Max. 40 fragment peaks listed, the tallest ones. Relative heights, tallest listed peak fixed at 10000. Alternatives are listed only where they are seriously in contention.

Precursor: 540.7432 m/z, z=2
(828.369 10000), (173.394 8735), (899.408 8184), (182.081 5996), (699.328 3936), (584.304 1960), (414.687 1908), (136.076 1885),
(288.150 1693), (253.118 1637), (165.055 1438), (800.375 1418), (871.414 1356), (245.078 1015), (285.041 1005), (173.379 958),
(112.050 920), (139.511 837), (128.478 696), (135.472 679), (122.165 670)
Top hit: RMPGAADEAY
Estimated probability: 0.99
Mods: none; Precursor error: +1.2 ppm; Share of listed intensity explained: 72%; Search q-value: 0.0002; From protein: Transcription termination/antitermination protein NusA (nusA, A0A0D8FWS4); Residues: 40-49; Measured neutral mass: 1079.472 Da; Cleavage: one end was not made by the enzyme
Annotated peaks:
182.081 y1
253.118 y2
288.150 b2
584.304 b6
699.328 b7
828.369 b8
414.687 b8^2+
899.408 b9
800.375 a8
871.414 a9
245.078 internal DE
136.076 imm. Y

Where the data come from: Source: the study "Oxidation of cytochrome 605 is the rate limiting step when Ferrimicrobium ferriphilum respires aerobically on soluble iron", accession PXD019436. Sample origin: Ferrimicrobium acidiphilum DSM 19497. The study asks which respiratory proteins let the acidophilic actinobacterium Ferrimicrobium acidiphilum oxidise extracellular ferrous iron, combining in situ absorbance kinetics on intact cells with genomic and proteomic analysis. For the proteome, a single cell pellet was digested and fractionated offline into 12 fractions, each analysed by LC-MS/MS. Experimental condition: run type: fraction series; strain: DSM 19497; material: cells; fraction: basic reverse phase fraction 02. Peptides were generated by digestion with trypsin. Setup: Orbitrap Fusion, HCD.